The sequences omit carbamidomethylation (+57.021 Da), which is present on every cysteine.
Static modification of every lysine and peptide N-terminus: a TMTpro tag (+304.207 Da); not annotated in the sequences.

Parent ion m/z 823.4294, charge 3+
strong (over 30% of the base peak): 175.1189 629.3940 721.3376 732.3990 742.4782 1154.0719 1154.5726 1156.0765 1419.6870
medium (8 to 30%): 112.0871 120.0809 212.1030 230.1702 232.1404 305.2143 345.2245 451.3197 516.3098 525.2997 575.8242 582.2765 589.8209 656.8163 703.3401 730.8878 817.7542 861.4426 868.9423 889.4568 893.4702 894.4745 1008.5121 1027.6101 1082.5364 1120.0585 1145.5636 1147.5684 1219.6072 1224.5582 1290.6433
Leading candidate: PGGLLLGDEAPNFEANTTIGR, carrying a sodium ion in place of a proton (+21.982 Da) at an undetermined site (90%)
Organism: Mus musculus
Neutral mass: 2467.266 Da
Annotation: immonium R-17 = 112.0871 | immonium F = 120.0809 | y1 = 175.1189 | y2 = 232.1404 | cleaved tag = 305.2143 | y3 = 345.2245 | b3 = 516.3098 | b4 = 629.3940 | y7 = 732.3990 | b5 = 742.4782 | prec-17^3 = 817.7542 | y8 = 861.4426 | y9 = 1008.5121 | y11 = 1219.6072 | y12 = 1290.6433 | y13 = 1419.6870

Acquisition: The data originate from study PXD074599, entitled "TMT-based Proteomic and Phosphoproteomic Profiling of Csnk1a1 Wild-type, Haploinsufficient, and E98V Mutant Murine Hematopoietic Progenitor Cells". The sample analysed here came from Mus musculus. Experimental condition: material: hematopoietic progenitor cells; extract: total proteome; mixed genotypes: Csnk1a1 wild type, heterozygous floxed, haploinsufficient, E98V mutant; fraction: 28. The digesting enzyme was trypsin. Measured on Orbitrap Exploris 480 (HCD).